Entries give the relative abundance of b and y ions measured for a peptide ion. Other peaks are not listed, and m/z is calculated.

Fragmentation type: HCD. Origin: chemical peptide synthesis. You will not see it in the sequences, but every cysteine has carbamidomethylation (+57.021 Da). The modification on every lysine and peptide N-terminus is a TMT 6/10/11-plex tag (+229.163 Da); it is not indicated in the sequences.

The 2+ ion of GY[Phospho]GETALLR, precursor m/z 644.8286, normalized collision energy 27
175.12|100 (y1)
573.37|40 (y5)
716.29|38 (b4)
1114.54|38 (b8)
1001.45|36 (b7)
888.37|27 (b6)
288.20|24 (y2)
401.29|23 (y3)
472.32|14 (y4)
1002.47|11 (y8)
501.74|7 (y8^2)
287.19|6 (b1)

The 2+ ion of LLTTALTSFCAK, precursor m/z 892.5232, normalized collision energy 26
942.49|100 (y6)
456.34|93 (b2)
842.55|88 (b6)
343.25|79 (b1)
1328.71|78 (y10)
729.47|71 (b5)
841.44|69 (y5)
1055.58|62 (y7)
1441.79|62 (y11)
557.39|58 (b3)
376.28|53 (y1)
1227.66|52 (y9)
1126.61|48 (y8)
658.43|43 (b4)
607.34|41 (y3)
754.41|38 (y4)
447.31|25 (y2)
1030.63|17 (b8)
1337.73|17 (b10)
1177.70|7 (b9)

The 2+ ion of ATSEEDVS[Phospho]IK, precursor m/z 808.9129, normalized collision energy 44
376.28|100 (y1)
301.21|94 (b1)
862.40|84 (b6)
402.26|43 (b2)
618.33|39 (b4)
489.29|31 (b3)
489.36|26 (y2)
747.37|22 (b5)
961.47|11 (b7)

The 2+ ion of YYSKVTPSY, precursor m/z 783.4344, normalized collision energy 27
600.86|100 (b6^2)
550.33|24 (b5^2)
692.90|24 (b8^2)
366.17|15 (y3)
1200.70|14 (b6)
1173.64|10 (y8)
393.23|9 (b1)
500.80|8 (b4^2)
556.30|6 (b2)
1010.57|6 (y7)
1099.66|6 (b5)
467.21|5 (y4)
1000.59|5 (b4)
643.33|3 (b3)
269.11|2 (y2)
923.54|2 (y6)

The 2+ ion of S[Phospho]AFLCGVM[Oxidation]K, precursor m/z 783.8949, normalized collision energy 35
376.28|100 (y1)
397.17|77 (b1)
615.27|41 (b3)
728.36|34 (b4)
679.40|32 (y4)
523.31|29 (y2)
839.43|23 (y5)
952.52|18 (y6)
468.21|13 (b2)
1044.48|11 (b7)
622.38|10 (y3)
1099.58|10 (y7)
1170.62|9 (y8)
945.41|8 (b6)

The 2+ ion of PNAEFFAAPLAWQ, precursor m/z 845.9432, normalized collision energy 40
788.41|100 (b5)
641.35|80 (b4)
935.48|75 (b6)
1006.52|70 (b7)
1077.56|54 (b8)
147.08|34 (y1)
512.30|21 (b3)
333.16|20 (y2)
441.27|16 (b2)
614.33|5 (y5)
1287.69|3 (b10)
404.19|2 (y3)
1174.61|2 (b9)

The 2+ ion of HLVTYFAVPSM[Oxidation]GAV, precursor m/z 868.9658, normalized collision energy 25
577.27|100 (y6)
1160.67|93 (b8)
1061.60|28 (b7)
531.30|15 (b7^2)
843.49|8 (b5)
990.56|8 (b6)
579.38|6 (b3)
580.84|6 (b8^2)
676.33|6 (y7)
393.18|4 (y4)
480.31|3 (b2)
680.43|3 (b4)
774.91|3 (b12^2)
810.43|3 (b13^2)
367.23|2 (b1)
480.21|2 (y5)
1344.75|1 (b10)

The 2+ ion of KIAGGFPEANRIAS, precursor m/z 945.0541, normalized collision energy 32
587.43|100 (b1)
800.47|90 (b11^2)
892.53|70 (b13^2)
631.35|64 (y6)
857.45|49 (y8)
1302.68|46 (y13)
1189.60|44 (y12)
1032.66|42 (b6)
700.51|36 (b2)
771.55|33 (b3)
1118.56|31 (y11)
1258.76|30 (b8)
722.42|29 (b10^2)
857.01|28 (b12^2)
885.59|27 (b5)
629.88|21 (b8^2)
665.40|21 (b9^2)
828.57|11 (b4)

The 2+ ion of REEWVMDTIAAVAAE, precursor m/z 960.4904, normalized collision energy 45
588.29|100 (b7^2)
148.06|17 (y1)
1175.57|16 (b7)
644.36|11 (b3)
219.10|9 (y2)
830.44|8 (b4)
531.28|7 (y6)
386.27|6 (b1)
929.50|6 (b5)
695.36|5 (b9^2)
515.31|4 (b2)
1276.62|3 (b8)

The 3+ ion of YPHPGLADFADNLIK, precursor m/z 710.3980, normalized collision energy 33
627.35|100 (b3)
540.79|94 (b8^2)
489.36|73 (y2)
376.28|72 (y1)
391.21|43 (b5^2)
707.35|37 (b11^2)
764.38|33 (b12^2)
614.32|31 (b9^2)
831.51|31 (y5)
447.76|29 (b6^2)
393.23|24 (b1)
716.49|24 (y4)
902.55|24 (y6)
483.27|21 (b7^2)
602.44|21 (y3)
649.84|19 (b10^2)
751.92|18 (y12^2)
820.92|14 (b13^2)
1049.62|14 (y7)
314.18|11 (b3^2)
1164.65|11 (y8)
490.29|6 (b2)
1235.68|6 (y9)
1080.57|5 (b8)
362.70|3 (b4^2)
781.42|3 (b5)
894.50|3 (b6)
965.54|3 (b7)
877.46|2 (b14^2)

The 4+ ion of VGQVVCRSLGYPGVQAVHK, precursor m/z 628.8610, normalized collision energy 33
513.33|100 (y2)
724.90|92 (b11^2)
801.93|92 (b13^2)
257.17|58 (y2^2)
851.47|58 (b14^2)
376.28|50 (y1)
612.40|33 (y3)
915.50|33 (b15^2)
951.02|33 (b16^2)
306.71|17 (y3^2)
342.22|17 (y4^2)
643.37|17 (b10^2)
683.44|17 (y4)
1000.55|17 (b17^2)
532.82|8 (y8^2)
613.39|8 (b4)
614.86|8 (b9^2)
713.06|8 (b18^3)

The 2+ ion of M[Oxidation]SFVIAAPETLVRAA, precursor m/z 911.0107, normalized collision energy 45
630.39|100 (y6)
317.19|63 (y3)
856.49|55 (y8)
710.37|51 (b4)
998.56|45 (y10)
1357.78|44 (y13)
927.53|43 (y9)
416.26|39 (y4)
529.35|39 (y5)
611.31|39 (b3)
377.21|38 (b1)
1111.65|37 (y11)
464.24|31 (b2)
1444.82|23 (y14)
823.46|21 (b5)
1210.72|20 (y12)
894.50|16 (b6)
161.09|11 (y2)
965.53|10 (b7)

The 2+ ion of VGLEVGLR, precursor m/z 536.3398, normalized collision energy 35
175.12|100 (y1)
628.39|99 (b4)
784.48|94 (b6)
743.44|61 (y7)
444.29|49 (y4)
727.46|37 (b5)
329.24|30 (b1)
897.56|30 (b7)
499.34|27 (b3)
386.26|18 (b2)
345.22|7 (y3)
573.34|7 (y5)
686.42|7 (y6)
288.20|3 (y2)